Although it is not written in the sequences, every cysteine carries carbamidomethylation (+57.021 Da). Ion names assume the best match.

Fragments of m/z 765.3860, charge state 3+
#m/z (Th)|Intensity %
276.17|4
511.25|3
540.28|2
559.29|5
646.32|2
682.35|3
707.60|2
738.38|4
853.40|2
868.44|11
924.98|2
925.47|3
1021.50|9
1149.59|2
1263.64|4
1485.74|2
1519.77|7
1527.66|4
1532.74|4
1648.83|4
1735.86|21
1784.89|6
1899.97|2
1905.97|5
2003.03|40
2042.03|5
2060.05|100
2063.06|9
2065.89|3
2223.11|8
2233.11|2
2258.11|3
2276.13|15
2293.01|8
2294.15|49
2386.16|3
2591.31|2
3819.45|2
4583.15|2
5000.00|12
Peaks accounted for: y2 (276.17), y6 (738.38), y7 (853.40), y9 (1021.50), y9^2 (511.25), y10 (1149.59), y11 (1263.64), y15 (1648.83), y16 (1735.86), y16^2 (868.44), y17^2 (924.98), y18 (1905.97), y19 (2003.03), y20 (2060.05), y21 (2223.11), b6 (559.29), b7 (646.32), y20-H2O (2042.03), precursor (2294.15), int PGLSQG (540.28)
Likeliest peptide: AYGPGLSQGTVNKPADFTVDTR [99%]
Elemental formula: C100H156N28O34
Calculated monoisotopic mass: 2293.1339 Da
Precursor error: +1.0 ppm
Matched intensity: 75%
Observed mass: 2293.136 Da
Order not shown by the fragments: Q8-V11, P14-A15, F17-D20, T21-R22

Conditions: In terms of species, the sample is from Adineta vaga. Proteins were subjected to digestion with trypsin. The spectra were recorded on timsTOF Pro.